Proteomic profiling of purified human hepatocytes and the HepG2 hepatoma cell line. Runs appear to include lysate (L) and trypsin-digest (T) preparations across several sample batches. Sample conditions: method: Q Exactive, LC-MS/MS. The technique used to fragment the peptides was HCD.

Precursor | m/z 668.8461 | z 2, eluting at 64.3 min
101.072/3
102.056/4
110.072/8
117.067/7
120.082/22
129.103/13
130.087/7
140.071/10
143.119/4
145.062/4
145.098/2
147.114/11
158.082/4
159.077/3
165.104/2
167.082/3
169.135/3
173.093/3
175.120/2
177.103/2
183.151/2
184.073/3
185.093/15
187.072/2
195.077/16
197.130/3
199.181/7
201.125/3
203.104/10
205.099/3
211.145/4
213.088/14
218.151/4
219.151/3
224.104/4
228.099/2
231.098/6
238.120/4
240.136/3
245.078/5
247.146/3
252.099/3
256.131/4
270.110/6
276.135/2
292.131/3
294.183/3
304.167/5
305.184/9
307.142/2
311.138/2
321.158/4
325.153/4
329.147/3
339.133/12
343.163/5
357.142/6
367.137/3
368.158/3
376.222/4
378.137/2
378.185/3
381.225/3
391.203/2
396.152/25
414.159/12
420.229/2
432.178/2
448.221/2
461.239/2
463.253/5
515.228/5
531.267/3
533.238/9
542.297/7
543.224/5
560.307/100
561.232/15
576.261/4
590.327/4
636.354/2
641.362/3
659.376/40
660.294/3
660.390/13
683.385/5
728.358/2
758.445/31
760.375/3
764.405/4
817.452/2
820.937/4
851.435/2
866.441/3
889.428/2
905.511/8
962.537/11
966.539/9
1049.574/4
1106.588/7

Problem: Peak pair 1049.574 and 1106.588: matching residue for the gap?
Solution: The distance between the peaks is 57.014, which fits the residue mass of glycine (G), 57.021.

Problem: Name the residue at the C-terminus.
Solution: Residue: lysine (K).

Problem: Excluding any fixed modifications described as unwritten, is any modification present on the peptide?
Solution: No.

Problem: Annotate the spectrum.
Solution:
m/z 147.114: y1
m/z 218.151: y2
m/z 305.184: y3
m/z 376.222: y4
m/z 463.253: y5
m/z 560.307: y6
m/z 659.376: y7
m/z 758.445: y8
m/z 905.511: y9
m/z 962.537: y10
m/z 1049.574: y11
m/z 1106.588: y12
m/z 231.098: b2
m/z 432.178: b5
m/z 129.103: y1-H2O
m/z 130.087: y1-NH3
m/z 201.125: y2-NH3
m/z 542.297: y6-H2O
m/z 641.362: y7-H2O
m/z 213.088: b2-H2O
m/z 270.110: b3-H2O
m/z 357.142: b4-H2O
m/z 561.232: b6-H2O
m/z 102.056: a1
m/z 203.104: a2
m/z 117.067: int GS-CO
m/z 145.062: int GS
m/z 159.077: int TG
m/z 167.082: int PS-H2O
m/z 169.135: int VP-CO
m/z 177.103: int GF-CO
m/z 185.093: int PS
m/z 197.130: int VP
m/z 205.099: int GF
m/z 219.151: int FV-CO
m/z 238.120: int PSA-H2O
m/z 247.146: int FV
m/z 256.131: int PSA
m/z 292.131: int SGF
m/z 304.167: int GFV
m/z 343.163: int PSAS
m/z 391.203: int SGFV
m/z 120.082: Imm-F

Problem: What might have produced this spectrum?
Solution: ETGSGFVVPSASAK 99%